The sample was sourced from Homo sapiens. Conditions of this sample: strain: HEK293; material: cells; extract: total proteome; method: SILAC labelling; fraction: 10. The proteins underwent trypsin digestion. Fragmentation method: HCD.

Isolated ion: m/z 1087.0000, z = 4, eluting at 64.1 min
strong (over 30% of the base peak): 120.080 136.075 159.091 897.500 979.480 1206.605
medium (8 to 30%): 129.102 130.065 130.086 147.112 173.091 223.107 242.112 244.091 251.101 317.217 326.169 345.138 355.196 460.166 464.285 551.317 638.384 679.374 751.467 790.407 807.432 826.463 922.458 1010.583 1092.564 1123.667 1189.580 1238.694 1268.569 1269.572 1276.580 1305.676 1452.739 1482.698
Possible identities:
#1 TASIKPEVALLDTQDMENMSDDDGWEFVNLGDQQSFGIK via the M+1 peak (moderate, 80%)
Annotation: 120.080: immonium F, 129.102: y1-18, 130.086: y1-17, 147.112: y1, 159.091: immonium W, 173.091: b2, 242.112: b3-18, 244.091: int. QD, 317.217: y3, 326.169: int. PEV, 345.138: int. DTQ, 355.196: b4-18, 460.166: int. DTQD, 464.285: y4, 551.317: y5, 679.374: y6, 790.407: y7-17, 807.432: y7, 826.463: b8, 897.500: b9, 922.458: y8, 979.480: y9, 1010.583: b10, 1092.564: y10, 1123.667: b11, 1189.580: y11-17, 1206.605: y11, 1238.694: b12, 1305.676: y12, 1452.739: y13